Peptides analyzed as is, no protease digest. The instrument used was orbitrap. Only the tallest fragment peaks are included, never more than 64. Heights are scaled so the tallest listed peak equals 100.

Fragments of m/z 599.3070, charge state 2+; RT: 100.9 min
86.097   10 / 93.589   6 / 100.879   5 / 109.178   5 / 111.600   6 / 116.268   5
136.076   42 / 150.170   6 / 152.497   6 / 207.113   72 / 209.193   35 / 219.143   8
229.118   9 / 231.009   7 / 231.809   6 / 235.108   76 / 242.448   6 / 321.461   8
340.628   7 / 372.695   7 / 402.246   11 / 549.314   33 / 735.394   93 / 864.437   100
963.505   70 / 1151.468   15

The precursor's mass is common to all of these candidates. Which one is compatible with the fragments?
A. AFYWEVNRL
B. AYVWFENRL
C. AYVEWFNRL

The answer is C. Count of matched b and y ions: 1 for A, 4 for B and 6 for C.

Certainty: confident
Peak annotations:
86.097: imm(L/I)
136.076: imm(Y)
207.113: a2
229.118: internal-VE
235.108: b2
402.246: y3
549.314: y4
735.394: y5
864.437: y6
963.505: y7